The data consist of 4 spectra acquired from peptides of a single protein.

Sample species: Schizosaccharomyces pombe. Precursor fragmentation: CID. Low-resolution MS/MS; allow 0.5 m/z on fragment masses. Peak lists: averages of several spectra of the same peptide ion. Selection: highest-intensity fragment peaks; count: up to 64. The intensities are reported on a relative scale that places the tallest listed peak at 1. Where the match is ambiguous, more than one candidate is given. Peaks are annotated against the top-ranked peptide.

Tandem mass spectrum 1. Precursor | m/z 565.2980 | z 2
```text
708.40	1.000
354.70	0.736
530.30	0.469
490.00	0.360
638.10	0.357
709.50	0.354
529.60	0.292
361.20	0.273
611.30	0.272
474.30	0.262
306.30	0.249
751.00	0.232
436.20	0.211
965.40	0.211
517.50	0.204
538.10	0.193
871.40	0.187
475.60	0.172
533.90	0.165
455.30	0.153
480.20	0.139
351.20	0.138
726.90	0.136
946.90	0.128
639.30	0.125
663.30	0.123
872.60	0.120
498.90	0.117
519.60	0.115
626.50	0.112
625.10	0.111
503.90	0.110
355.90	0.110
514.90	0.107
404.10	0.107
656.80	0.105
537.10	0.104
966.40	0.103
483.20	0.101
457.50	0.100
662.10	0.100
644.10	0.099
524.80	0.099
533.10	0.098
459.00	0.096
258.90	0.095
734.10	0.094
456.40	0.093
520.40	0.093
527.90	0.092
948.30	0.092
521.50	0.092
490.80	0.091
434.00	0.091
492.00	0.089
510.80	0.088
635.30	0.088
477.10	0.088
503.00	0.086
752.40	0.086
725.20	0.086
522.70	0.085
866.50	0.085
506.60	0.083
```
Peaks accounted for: y5²⁺ at 306.30, y6²⁺ at 354.70, y3 at 361.20, b3-H2O at 404.10, y4 at 474.30, y5 at 611.30, y6 at 708.40, y6 isotope at 709.50, y7 at 871.40, y7 isotope at 872.60, b8-H2O at 965.40, b8-H2O isotope at 966.40
Top hit: EEYPHLTLK
Probability correct: 99%
Other possibilities: none in contention

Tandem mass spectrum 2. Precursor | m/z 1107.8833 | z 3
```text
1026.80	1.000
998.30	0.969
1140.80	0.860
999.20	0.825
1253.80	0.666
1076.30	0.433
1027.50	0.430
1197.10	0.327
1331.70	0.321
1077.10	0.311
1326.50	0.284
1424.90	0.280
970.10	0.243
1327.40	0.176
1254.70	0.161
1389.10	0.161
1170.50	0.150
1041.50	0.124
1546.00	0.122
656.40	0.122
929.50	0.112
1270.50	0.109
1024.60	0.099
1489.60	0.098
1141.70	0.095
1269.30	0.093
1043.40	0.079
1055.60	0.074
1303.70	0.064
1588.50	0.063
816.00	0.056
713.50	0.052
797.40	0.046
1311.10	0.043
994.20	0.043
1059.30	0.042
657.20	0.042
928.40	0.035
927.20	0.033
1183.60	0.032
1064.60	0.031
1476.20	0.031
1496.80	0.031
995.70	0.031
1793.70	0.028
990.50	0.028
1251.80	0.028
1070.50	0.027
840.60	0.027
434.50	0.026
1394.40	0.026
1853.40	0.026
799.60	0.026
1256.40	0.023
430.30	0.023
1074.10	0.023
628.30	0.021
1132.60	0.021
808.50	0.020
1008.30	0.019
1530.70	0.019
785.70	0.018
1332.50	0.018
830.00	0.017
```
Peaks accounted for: y4 at 430.30, y11²⁺ at 656.40, y12²⁺ at 713.50, b9 at 929.50, y16²⁺ at 970.10, y17²⁺ at 998.30, b10-H2O at 1024.60, y18²⁺ at 1026.80, y19²⁺ at 1076.30, y21²⁺ at 1140.80, b12 at 1170.50, y22²⁺ at 1197.10, y23²⁺ at 1253.80, b24²⁺ or b13 at 1269.30, b14 at 1326.50, b14 isotope at 1327.40, y25²⁺ at 1331.70, y26²⁺ at 1389.10, y27²⁺ at 1424.90, y28²⁺ at 1489.60, y29²⁺ at 1546.00, b30²⁺ at 1588.50
Top hit: AC(cam)LEADGVLLGAVGGPEWTNPNC(cam)RPEQGLLK
Probability correct: 99%
Other possibilities: none in contention

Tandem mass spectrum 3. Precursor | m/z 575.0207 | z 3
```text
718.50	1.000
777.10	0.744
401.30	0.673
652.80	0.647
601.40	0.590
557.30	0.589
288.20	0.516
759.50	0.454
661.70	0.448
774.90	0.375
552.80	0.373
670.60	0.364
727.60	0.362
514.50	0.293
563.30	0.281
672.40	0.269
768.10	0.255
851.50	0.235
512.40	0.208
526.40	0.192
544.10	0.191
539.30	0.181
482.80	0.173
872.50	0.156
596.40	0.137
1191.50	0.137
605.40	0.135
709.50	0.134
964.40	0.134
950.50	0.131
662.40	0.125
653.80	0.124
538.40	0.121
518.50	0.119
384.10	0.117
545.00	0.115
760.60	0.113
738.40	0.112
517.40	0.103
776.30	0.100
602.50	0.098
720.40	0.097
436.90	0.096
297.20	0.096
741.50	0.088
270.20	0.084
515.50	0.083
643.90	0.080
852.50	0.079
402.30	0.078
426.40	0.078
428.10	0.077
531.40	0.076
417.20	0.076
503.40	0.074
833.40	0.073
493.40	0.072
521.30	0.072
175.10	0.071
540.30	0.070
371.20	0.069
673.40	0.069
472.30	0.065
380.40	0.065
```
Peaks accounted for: y1 at 175.10, b3 at 270.20, y2 at 288.20, y7²⁺ at 380.40, b4 at 384.10, y3 at 401.30, y3 isotope at 402.30, b9-H2O²⁺ at 417.20, b9²⁺ at 426.40, y8²⁺ at 436.90, b10²⁺ at 482.80, y9²⁺ at 493.40, y4 at 514.50, y4 isotope at 515.50, b11-H2O²⁺ at 517.40, b11²⁺ at 526.40, y10²⁺ at 544.10, b12-H2O²⁺ at 552.80, b6-NH3 at 563.30, b13-H2O²⁺ at 596.40, y5 at 601.40, y5 isotope at 602.50, b13²⁺ at 605.40, b14-H2O²⁺ at 652.80, b14²⁺ or y13-H2O²⁺ at 661.70, y13²⁺ at 670.60, y6 at 672.40, y6 isotope at 673.40, b15-H2O²⁺ at 709.50, b15²⁺ at 718.50, b8-H2O at 720.40, y14²⁺ at 727.60, b8 at 738.40, y7-H2O at 741.50, y7 at 759.50, y7 isotope at 760.60, y15-H2O²⁺ at 768.10, b16²⁺ at 774.90, y15²⁺ at 777.10, b9 at 851.50, b9 isotope at 852.50, y8 at 872.50
Top hit: GIVNPVGTILSASLLLR
Probability correct: 99%
Other possibilities: none in contention

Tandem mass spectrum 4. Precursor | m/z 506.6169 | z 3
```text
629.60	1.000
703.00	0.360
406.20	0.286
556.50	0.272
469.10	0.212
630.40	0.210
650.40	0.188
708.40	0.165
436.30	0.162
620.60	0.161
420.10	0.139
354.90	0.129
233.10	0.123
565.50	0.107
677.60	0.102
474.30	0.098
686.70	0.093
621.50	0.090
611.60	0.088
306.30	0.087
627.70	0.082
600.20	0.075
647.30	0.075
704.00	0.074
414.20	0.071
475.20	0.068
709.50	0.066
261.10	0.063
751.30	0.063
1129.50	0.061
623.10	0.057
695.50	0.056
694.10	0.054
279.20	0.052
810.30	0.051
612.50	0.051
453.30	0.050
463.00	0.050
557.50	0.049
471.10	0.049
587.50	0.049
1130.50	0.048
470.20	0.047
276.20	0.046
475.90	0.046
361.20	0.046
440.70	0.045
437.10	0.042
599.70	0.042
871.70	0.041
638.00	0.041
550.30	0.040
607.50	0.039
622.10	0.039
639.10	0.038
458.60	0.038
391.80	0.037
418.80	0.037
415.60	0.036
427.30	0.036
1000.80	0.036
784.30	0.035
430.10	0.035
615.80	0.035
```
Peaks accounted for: a2 at 233.10, b2 at 261.10, y5²⁺ at 306.30, y6²⁺ at 354.90, b6²⁺ at 406.20, y10³⁺ at 420.10, y7²⁺ at 436.30, y11³⁺ at 469.10, y4 at 474.30, y9-H2O²⁺ at 556.50, y9²⁺ at 565.50, y5 at 611.60, y10²⁺ at 629.60, b5 at 647.30, b11-H2O²⁺ at 677.60, b11²⁺ at 686.70, y11²⁺ at 703.00, y6 at 708.40, y6 isotope at 709.50, b6 at 810.30, y9 at 1129.50, y9 isotope at 1130.50
Top hit: IFKEEYPHLTLK
Probability correct: 99%
Other possibilities: none in contention

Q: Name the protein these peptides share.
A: 3-isopropylmalate dehydrogenase (leu1, P18869).

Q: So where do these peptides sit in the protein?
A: ACLEADGVLLGAVGGPEWTNPNCRPEQGLLK (64-94), IFKEEYPHLTLK (208-219), EEYPHLTLK (211-219), GIVNPVGTILSASLLLR (299-315).

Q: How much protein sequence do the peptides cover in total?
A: Covered residues: 60/371 (16%).